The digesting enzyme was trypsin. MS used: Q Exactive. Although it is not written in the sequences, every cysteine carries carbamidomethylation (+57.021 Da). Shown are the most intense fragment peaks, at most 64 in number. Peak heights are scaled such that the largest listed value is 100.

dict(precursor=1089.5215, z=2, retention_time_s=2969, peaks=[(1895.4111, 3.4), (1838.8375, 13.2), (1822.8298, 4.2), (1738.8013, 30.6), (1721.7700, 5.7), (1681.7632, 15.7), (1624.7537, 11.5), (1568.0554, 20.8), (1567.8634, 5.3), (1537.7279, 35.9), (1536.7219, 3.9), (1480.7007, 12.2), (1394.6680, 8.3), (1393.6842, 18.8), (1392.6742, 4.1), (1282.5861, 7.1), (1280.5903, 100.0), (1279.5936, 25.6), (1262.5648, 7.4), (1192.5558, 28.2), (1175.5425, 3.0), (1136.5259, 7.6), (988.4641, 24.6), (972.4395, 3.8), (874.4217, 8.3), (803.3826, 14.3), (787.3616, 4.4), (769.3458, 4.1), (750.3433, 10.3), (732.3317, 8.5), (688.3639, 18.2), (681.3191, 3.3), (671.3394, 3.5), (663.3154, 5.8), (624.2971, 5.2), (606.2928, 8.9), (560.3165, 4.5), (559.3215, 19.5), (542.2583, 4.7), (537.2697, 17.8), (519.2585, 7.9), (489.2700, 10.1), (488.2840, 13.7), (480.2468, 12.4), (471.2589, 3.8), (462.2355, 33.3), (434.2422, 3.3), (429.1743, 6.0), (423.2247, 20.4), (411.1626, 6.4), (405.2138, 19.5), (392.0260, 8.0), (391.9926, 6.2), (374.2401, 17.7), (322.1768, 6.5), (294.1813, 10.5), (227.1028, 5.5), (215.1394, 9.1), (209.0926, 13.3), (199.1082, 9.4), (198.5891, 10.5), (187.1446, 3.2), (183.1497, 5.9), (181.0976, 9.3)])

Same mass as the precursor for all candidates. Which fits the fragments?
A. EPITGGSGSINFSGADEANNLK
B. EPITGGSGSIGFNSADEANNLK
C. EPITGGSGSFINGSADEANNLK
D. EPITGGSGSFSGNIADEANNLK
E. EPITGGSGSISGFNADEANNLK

EPITGGSGSISGFNADEANNLK (E).

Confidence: firm, 99%
Labelled peaks: 374.2401: y3, 488.2840: y4, 559.3215: y5, 688.3639: y6, 803.3826: y7, 874.4217: y8, 988.4641: y9, 1192.5558: y11, 1279.5936: y12, 1392.6742: y13, 1536.7219: y15, 1838.8375: y19, 227.1028: b2, 471.2589: y4-NH3, 671.3394: y6-NH3, 1175.5425: y11-NH3, 1262.5648: y12-NH3, 209.0926: b2-H2O, 322.1768: b3-H2O, 423.2247: b4-H2O, 480.2468: b5-H2O, 537.2697: b6-H2O, 624.2971: b7-H2O, 681.3191: b8-H2O, 199.1082: a2, 405.2138: int ISGF, 429.1743: int EANN